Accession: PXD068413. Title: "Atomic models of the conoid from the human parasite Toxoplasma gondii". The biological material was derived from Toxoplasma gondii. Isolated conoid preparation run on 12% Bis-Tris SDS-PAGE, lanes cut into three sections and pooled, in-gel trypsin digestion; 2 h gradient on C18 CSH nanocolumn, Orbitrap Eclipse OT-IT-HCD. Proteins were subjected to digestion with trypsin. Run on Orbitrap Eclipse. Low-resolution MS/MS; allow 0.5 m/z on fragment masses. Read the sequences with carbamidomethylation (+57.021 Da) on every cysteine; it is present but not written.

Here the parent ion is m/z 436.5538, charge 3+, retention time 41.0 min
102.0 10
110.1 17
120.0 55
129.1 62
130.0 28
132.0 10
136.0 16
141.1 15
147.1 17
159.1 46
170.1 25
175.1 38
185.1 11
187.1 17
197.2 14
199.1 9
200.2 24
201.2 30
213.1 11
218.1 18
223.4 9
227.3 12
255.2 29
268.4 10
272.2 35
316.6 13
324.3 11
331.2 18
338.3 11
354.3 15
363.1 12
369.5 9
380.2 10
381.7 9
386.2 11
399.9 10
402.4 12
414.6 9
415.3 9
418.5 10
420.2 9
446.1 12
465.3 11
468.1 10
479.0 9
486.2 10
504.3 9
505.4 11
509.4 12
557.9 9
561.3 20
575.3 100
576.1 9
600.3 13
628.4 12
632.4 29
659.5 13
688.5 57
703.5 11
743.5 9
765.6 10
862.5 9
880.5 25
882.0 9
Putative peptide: ADLKN[Deamidated]GFDDLAK (prob. 0.98)
Modifications: deamidation on N5 | Error: -0.7 ppm | Matched intensity: 31% | Bond coverage: 8 of 11 | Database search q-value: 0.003 | Source protein: Microtubule-binding protein (TGME49_249990, A0A125YQ73) | Protein positions: 796-807 | Observed mass: 1306.640 Da | Residues the ladder does not order: A1-D2, L3-K4, N5-G6
Identified fragments:
m/z 147.1: y1
m/z 218.1: y2
m/z 331.2: y3
m/z 561.3: y5
m/z 880.5: y8
m/z 187.1: b2
m/z 600.3: b6
m/z 862.5: b8
m/z 129.1: y1-H2O
m/z 200.2: y2-H2O
m/z 159.1: a2
m/z 272.2: a3
m/z 120.0: immonium F